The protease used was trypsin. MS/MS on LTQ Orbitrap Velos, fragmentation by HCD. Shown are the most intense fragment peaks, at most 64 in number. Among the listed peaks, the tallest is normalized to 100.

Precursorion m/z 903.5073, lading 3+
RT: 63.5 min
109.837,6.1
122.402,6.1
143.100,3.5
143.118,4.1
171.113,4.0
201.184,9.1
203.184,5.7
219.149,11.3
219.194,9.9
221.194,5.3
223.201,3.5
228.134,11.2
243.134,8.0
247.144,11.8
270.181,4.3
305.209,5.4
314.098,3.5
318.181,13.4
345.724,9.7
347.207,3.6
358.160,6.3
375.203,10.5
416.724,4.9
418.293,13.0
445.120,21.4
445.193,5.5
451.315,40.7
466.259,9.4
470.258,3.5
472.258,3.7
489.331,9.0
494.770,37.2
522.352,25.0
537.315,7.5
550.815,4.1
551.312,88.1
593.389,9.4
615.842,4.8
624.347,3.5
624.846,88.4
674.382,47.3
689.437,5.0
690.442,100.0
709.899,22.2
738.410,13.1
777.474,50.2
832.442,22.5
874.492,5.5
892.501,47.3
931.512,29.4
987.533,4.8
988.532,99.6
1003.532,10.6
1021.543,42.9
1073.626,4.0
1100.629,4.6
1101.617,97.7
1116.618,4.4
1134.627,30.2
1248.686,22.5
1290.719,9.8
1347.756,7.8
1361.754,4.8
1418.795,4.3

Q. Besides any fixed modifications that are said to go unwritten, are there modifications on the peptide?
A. Yes, modified as follows: an iTRAQ 8-plex tag on the N-terminus and an iTRAQ 8-plex tag on K22.

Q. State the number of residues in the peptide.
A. Length: 22 residues.

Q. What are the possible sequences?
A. (+304.21)-LAGGNDVGIFVAGVLEDSPAAK(+304.21)
Posterior probability: 99%

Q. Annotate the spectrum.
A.
143.118,internal GI-CO
171.113,internal GI
219.149,internal FV-CO
228.134,internal VAG
243.134,internal LE
247.144,internal FV
270.181,internal VGI
305.209,tag ion
318.181,internal GIF
345.724,y4++
358.160,internal LED
375.203,internal FVAG
418.293,b1+
445.193,internal LEDS
451.315,y1+
489.331,b2+
522.352,y2+
593.389,y3+
690.442,y4+
777.474,y5+
832.442,b6+
874.492,y6-H2O+
892.501,y6+
931.512,b7+
987.533,y17-H2O++
988.532,b8+
1003.532,y7-H2O+
1021.543,y7+
1073.626,a9+
1101.617,b9+
1116.618,y8-H2O+
1134.627,y8+
1248.686,b10+
1290.719,y10+
1347.756,b11+
1361.754,y11+
1418.795,b12+